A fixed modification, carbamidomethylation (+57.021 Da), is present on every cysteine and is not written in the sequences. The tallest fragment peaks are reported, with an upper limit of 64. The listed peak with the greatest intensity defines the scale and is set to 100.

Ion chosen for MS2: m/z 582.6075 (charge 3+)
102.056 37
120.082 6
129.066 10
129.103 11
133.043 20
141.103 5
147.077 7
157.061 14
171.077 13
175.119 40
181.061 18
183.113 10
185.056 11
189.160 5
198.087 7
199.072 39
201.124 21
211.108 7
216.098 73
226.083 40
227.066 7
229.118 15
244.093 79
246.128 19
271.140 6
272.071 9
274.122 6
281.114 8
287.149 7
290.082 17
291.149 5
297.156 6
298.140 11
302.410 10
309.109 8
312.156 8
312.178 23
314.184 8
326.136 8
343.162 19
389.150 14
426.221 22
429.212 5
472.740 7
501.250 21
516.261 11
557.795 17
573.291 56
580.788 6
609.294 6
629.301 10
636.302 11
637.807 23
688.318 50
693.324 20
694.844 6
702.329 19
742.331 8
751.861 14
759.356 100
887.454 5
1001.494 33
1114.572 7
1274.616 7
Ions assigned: y1 (175.119), y2 (312.178), y3 (426.221), y4 (573.291), y4²⁺ (287.149), y5 (688.318), y6 (759.356), y7 (1001.494), y7²⁺ (501.250), y8 (1114.572), y8²⁺ (557.795), y9 (1274.616), y9²⁺ (637.807), y10²⁺ (702.329), y11²⁺ (751.861), b2 (244.093), b3 (343.162), y6-NH3 (742.331), y10-H2O²⁺ (693.324), b2-H2O (226.083), b2-NH3 (227.066), b3-NH3 (326.136), a2 (216.098), int EV-CO (201.124), int EV-H2O (211.108), int EV (229.118), int CL-CO (246.128), int EC-H2O (272.071), int CL (274.122), int EC (290.082), int K(+114.04)A (314.184), int VEC (389.150), int K(+114.04)AD (429.212), int CLK(+114.04) (516.261), Imm-E (102.056), Imm-F (120.082), Imm-C(cam) (133.043)
Peptide matches:
#1 NEVECLK(+114.04)ADFNHR - firm, 99%
Monoisotopic mass: 1744.7951 Da; Share of listed intensity explained: 77%; Bonds covered: 11 of 12; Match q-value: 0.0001; Source protein: Transmembrane protein 39A (TMEM39A, Q9NV64); Location: 272-284; Observed mass: 1744.801 Da

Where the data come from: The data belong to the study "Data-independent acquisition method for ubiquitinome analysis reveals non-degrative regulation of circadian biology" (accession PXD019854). Organism: Homo sapiens. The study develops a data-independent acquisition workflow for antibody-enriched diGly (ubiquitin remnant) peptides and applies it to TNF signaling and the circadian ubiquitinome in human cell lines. Enzymatic digestion was performed using trypsin. Fragmentation by HCD; spectra measured on Q Exactive.